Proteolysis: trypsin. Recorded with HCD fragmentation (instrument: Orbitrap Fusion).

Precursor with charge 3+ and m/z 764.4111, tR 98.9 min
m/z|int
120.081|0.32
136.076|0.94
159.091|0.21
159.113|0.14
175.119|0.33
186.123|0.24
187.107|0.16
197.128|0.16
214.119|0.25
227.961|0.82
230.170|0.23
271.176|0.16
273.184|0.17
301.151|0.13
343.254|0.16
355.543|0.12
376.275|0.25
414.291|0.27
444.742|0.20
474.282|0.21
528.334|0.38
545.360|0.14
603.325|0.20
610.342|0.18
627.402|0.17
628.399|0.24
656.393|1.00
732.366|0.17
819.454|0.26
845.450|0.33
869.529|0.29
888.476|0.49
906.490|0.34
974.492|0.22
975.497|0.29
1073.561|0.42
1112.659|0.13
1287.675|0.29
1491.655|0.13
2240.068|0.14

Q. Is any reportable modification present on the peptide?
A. Yes, this peptide carries a TMT 6/10/11-plex tag on the N-terminus.

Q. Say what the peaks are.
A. 175.119 (y1 +R) | 474.282 (y3 +WL) | 603.325 (y4 +E) | 732.366 (y5 +E) | 845.450 (y6 +I) | 974.492 (y7 +E) | 1073.561 (y8 +V) | 343.254 (b1 +[TMT6plex]-L) | 414.291 (b2 +A) | 528.334 (b3 +N) | 656.393 (b4 +Q) | 819.454 (b5 +Y) | 906.490 (b6 +S) | 271.176 (y2-NH3) | 888.476 (b6-H2O) | 628.399 (a4) | 159.113 (internal SV-CO) | 186.123 (internal VN-CO) | 187.107 (internal SV) | 214.119 (internal VN) | 301.151 (internal SVN) | 136.076 (imm Y) | 159.091 (imm W) | 230.170 (whole tag)

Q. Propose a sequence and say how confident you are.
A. [TMT6plex]-LANQYSVNVVEIEEWLR, confident